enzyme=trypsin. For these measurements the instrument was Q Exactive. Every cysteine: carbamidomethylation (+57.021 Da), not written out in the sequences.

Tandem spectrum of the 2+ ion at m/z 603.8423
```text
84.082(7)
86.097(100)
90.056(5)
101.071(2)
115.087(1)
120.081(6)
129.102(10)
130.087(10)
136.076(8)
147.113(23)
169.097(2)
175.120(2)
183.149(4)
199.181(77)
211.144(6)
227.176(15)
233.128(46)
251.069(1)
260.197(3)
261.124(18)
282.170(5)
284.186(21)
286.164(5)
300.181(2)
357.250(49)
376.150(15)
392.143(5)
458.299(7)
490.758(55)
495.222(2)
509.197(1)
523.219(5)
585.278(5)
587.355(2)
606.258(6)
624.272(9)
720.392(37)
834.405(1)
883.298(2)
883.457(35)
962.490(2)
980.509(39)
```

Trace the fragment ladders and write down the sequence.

Precursor m/z = 603.8423, charge = 2+, neutral mass = 1205.670 Da.

y ladder as read from the C-terminus, with water plus a proton (19.018) as the base:
y1 147.113: +128.095 = K
y2 260.197: +113.084 = L/I
y3 357.250: +97.053 = P
y4 458.299: +101.049 = T
y6 720.392: +262.093 = a gap consistent with D + F, or M + M
y7 883.457: +163.065 = Y
y8 980.509: +97.052 = P
MH+ - last y ion: 226.17 = a mass that would fit L/I + L/I

Together the steps give [226.17 Da]PY[262.093 Da]TPLK, with each open stretch written as its mass. L is written for L/I.

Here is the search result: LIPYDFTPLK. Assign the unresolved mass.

226.17: LI, 226.168 by calculation
262.093: DF, 262.095 by calculation
Total: 1205.670 Da calculated, 1205.670 Da from the precursor.

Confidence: confident
Ions assigned: immonium K-NH3 84.082 | immonium L/I 86.097 | immonium F 120.081 | y1-H2O 129.102 | y1-NH3 130.087 | immonium Y 136.076 | y1 147.113 | int. IP-CO 183.149 | a2 199.181 | int. IP 211.144 | b2 227.176 | int. PY-CO 233.128 | y2 260.197 | int. PY 261.124 | y3 357.250 | int. PYD 376.150 | y4 458.299 | y8++ 490.758 | int. PYDF 523.219 | y5-H2O 587.355 | y6 720.392 | y7 883.457 | y8-H2O 962.490 | y8 980.509